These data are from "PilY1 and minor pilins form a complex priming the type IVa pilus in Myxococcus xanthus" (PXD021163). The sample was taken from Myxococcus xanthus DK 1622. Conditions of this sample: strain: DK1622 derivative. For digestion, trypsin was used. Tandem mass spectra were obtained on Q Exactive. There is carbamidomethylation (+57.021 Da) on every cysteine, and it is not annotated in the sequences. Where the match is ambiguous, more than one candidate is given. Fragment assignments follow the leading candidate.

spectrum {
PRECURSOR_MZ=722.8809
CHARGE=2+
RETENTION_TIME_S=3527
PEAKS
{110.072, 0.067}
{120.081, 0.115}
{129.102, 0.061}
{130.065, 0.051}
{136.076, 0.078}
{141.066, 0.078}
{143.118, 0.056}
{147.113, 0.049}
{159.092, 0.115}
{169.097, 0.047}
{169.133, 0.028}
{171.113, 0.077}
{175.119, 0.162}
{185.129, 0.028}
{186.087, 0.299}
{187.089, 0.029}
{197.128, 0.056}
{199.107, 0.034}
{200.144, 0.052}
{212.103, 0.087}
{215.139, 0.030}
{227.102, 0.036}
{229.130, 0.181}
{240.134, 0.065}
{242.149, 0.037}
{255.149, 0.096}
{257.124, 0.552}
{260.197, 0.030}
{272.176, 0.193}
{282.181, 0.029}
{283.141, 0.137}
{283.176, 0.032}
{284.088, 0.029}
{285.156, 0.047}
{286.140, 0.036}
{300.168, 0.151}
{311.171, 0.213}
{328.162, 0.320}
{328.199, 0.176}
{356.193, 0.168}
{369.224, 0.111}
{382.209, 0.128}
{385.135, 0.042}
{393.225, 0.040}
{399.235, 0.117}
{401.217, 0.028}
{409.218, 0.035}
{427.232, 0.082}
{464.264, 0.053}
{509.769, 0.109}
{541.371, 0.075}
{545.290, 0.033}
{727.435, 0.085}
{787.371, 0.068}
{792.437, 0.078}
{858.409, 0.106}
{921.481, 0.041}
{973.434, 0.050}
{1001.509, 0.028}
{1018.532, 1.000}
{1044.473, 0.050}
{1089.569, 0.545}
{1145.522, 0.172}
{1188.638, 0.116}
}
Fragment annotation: 175.119 -> y1+ +R, 393.225 -> y3+ +AF, 464.264 -> y4+ +A, 792.437 -> y7+ +NTL, 921.481 -> y8+ +E, 1018.532 -> y9+ +P, 509.769 -> y9++, 1089.569 -> y10+ +A, 545.290 -> y10++, 1188.638 -> y11+ +V, 186.087 -> b3+ +GGA, 257.124 -> b4+ +A, 356.193 -> b5+ +V, 427.232 -> b6+ +A, 1001.509 -> y9-NH3+, 409.218 -> b6-H2O+, 229.130 -> a4+, 328.199 -> a5+, 399.235 -> a6+, 143.118 -> internal AV-CO, 169.097 -> internal AP, 171.113 -> internal AV, 185.129 -> internal LA, 197.128 -> internal TL-H2O, 199.107 -> internal PE-CO, 215.139 -> internal TL, 227.102 -> internal PE, 242.149 -> internal AAV, 120.081 -> imm(F), 187.089 -> b3+ isotope
Matches: {"GGAAVAPENTLAAFR": "secure"}
Mods: none
Elemental formula: C63H101N19O20
Theoretical neutral mass: 1443.7470 Da
Cleavages seen: 9 of 14
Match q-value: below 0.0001
Source protein: Glycerophosphoryl diester phosphodiesterase family protein (MXAN_2592, Q1D962)
Position in protein: 22-36
Residues the ladder does not order: G1-A3, N9-L11, A13-F14